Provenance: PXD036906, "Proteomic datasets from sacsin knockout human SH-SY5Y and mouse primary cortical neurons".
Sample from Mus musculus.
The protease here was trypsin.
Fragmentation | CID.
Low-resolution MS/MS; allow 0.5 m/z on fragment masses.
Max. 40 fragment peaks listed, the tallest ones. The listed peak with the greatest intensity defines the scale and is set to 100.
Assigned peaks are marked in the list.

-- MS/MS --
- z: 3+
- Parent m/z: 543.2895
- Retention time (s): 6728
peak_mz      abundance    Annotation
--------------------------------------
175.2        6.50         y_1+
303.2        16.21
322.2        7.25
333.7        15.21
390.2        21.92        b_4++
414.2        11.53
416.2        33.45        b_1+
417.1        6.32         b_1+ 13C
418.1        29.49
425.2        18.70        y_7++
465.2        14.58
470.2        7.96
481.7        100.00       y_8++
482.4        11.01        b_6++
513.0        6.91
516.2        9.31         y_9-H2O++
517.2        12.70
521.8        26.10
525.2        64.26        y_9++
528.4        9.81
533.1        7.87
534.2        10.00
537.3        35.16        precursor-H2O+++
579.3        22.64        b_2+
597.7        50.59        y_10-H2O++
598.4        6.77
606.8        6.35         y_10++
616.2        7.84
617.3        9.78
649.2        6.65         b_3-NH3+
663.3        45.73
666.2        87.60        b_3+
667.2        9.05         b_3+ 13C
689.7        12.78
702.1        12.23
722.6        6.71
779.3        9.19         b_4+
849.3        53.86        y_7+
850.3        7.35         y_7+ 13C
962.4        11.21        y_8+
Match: [TMT6plex]-WYSIIAIMMDR - 0.98
Modifications: a TMT 6/10/11-plex tag on the N-terminus; Theoretical neutral mass: 1626.8465 Da; Mass error: +0.1 ppm; Intensity explained: 67%; Source protein: Folliculin (Flcn, Q8QZS3); Residues: 169-179; Protein's organism: Mus musculus; Neutral mass: 1626.847 Da